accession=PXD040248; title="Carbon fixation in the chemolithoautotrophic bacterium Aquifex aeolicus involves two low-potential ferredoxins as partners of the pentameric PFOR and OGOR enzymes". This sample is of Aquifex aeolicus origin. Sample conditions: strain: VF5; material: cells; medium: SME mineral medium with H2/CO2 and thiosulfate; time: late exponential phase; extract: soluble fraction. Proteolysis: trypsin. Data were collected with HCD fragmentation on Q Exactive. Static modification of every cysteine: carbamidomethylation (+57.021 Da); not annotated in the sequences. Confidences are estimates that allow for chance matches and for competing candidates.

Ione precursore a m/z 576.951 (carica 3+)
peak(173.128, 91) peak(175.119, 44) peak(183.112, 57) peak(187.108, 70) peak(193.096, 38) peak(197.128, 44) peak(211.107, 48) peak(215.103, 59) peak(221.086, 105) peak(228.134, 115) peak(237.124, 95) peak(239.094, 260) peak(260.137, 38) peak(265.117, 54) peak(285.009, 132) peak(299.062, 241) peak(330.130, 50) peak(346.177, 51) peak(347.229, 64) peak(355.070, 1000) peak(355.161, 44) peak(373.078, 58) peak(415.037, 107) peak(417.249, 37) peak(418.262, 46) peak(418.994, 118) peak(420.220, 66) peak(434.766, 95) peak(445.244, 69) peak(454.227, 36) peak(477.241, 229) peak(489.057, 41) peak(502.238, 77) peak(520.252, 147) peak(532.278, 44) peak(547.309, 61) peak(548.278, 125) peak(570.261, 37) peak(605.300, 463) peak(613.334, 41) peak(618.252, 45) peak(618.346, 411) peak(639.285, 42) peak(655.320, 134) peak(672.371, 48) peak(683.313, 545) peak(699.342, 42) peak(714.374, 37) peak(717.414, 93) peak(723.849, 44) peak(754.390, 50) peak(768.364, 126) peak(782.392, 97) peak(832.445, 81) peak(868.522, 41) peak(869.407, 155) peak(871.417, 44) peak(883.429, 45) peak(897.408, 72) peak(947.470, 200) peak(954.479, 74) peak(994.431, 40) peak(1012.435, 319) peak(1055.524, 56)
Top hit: RDFTYVDDVAEATVK
Estimated probability: 0.99
PTMs: none | Elemental formula: C76H117N19O27 | Backbone bonds with an ion: 9 of 14 | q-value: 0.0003 | From protein: Nucleotide sugar epimerase (nse, O67354) | Organism: Aquifex aeolicus | Residues whose order the peaks leave open: R1-T4, T13-K15
Fragment annotation: 330.130 is int VDD | 347.229 is y3 | 418.262 is y4 | 502.238 is b4-H2O | 520.252 is b4 | 547.309 is y5 | 605.300 is y11 2+ | 618.346 is y6 | 655.320 is a5 | 683.313 is b5 | 717.414 is y7 | 754.390 is a6 | 782.392 is b6 | 832.445 is y8 | 897.408 is b7 | 947.470 is y9 | 994.431 is b8-H2O | 1012.435 is b8
Likely also present: LNPTFVSVTYGAGGSTR [z=3] - 175.119 is y1 | 228.134 is b2 | 420.220 is y4 | 477.241 is y5 | 548.278 is y6 | 672.371 is b6 | 768.364 is y8 | 869.407 is y9